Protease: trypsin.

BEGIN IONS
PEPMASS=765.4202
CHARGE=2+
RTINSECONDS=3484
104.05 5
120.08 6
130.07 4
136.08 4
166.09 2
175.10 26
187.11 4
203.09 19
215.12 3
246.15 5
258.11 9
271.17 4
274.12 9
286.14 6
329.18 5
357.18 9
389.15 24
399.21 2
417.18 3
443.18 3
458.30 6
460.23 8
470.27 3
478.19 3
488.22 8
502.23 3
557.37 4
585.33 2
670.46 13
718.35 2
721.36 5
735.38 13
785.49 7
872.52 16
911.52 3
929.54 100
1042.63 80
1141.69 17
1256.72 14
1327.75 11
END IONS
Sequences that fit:
1. MAADVLGSDLVLVAR (prob. 0.99)
Monoisotopic mass: 1528.8283 Da | Error: -1.6 ppm | Explained intensity: 73% | Backbone bonds with an ion: 9 of 14 | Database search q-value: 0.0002 | Order taken from the database: M1-A2, L10-V13, A14-R15
Peak identities:
104.05 → immonium M
203.09 → b2
246.15 → y2
274.12 → b3
286.14 → int. ADV
357.18 → int. AADV
389.15 → b4
488.22 → b5
670.46 → y6
785.49 → y7
872.52 → y8
911.52 → y9-H2O
929.54 → y9
1042.63 → y10
1141.69 → y11
1256.72 → y12
1327.75 → y13